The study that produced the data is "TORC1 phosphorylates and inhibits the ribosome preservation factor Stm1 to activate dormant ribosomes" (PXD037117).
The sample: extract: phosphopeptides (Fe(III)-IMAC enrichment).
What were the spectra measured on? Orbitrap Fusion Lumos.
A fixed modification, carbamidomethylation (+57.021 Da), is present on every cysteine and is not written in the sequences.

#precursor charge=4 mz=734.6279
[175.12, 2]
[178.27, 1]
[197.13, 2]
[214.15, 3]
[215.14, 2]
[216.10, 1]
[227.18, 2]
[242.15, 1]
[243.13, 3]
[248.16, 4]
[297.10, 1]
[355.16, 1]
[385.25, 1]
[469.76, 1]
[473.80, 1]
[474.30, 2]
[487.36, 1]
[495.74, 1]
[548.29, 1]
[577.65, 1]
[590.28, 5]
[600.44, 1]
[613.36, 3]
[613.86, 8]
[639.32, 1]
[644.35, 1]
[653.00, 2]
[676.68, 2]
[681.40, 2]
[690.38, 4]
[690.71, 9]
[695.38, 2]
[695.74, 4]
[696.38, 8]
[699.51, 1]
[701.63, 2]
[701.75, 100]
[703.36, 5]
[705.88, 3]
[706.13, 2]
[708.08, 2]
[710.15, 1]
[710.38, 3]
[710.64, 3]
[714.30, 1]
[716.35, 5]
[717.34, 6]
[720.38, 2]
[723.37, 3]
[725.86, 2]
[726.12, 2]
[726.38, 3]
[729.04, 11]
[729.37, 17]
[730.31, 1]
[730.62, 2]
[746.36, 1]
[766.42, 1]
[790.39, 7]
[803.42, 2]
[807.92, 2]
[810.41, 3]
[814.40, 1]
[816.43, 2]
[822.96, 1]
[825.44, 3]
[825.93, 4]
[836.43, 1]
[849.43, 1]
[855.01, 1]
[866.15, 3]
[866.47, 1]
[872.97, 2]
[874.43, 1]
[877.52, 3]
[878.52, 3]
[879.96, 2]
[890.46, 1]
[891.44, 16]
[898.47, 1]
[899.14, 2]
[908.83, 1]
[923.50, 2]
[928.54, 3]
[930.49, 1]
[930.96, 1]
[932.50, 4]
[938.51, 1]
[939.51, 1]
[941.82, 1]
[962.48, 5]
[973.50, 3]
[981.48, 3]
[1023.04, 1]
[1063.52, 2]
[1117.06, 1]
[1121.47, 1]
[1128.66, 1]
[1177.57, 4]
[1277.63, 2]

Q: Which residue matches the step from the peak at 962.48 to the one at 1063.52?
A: The peaks are 101.04 apart, matching threonine (T) with residue mass 101.05.

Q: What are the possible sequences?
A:
- KQKLNS[Phospho]PNSNINKLVNTATSIEENAK | 95%

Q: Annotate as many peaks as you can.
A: {"b3": 385.25, "b8^2": 495.74, "y5": 590.28, "b6-H3PO4": 681.40, "y6": 703.36, "y7": 790.39, "y15-NH3^2": 807.92, "y15^2": 816.43, "y16^2": 872.97, "b15^2": 879.96, "y8": 891.44, "y9": 962.48, "y18^2": 973.50, "b18^2": 1023.04, "y10": 1063.52, "b20^2": 1117.06, "y11": 1177.57}

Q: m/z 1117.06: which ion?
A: At m/z 1117.06: b20^2, corresponding to the first 20 residues (KQKLNSPNSNINKLVNTATS), charge 2+.

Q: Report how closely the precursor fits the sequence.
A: With a calculated m/z of 734.6276, the error comes to +0.4 ppm.

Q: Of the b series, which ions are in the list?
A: b3, b8, b15, b18 and b20.

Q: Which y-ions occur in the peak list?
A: y5, y6, y7, y8, y9, y10, y11, y15, y16 and y18.